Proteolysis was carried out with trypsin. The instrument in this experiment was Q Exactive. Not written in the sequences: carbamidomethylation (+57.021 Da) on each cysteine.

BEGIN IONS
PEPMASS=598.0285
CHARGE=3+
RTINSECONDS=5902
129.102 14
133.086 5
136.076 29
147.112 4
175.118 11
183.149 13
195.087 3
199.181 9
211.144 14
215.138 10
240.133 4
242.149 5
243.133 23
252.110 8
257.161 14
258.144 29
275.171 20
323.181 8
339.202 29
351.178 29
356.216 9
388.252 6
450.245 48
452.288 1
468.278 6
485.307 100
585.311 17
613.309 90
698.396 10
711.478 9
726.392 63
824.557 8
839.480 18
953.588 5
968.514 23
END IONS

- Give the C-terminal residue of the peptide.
  K, that is, lysine.

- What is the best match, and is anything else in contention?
  * HGGVVYILELLLPLQK [99%]

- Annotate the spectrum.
  129.102 (y1-H2O), 136.076 (imm(Y)), 147.112 (y1), 183.149 (int LP-CO), 195.087 (b2), 211.144 (int LP), 215.138 (int LE-CO), 242.149 (int LQ), 243.133 (int LE), 252.110 (b3), 257.161 (y2-H2O), 258.144 (y2-NH3), 275.171 (y2), 323.181 (a4), 339.202 (int PLQ), 351.178 (b4), 356.216 (int ILE), 388.252 (y3), 450.245 (b5), 452.288 (int LPLQ), 468.278 (y4-NH3), 485.307 (y4), 585.311 (a6), 613.309 (b6), 698.396 (a7), 711.478 (y6), 726.392 (b7), 824.557 (y7), 839.480 (b8), 953.588 (y8), 968.514 (b9)

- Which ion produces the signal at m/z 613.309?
  m/z: 613.309 | Ion: b6 | Description: the first 6 residues (HGGVVY), charge 1+

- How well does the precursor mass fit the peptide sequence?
  The error is -1.2 ppm, given a calculated m/z of 598.0292.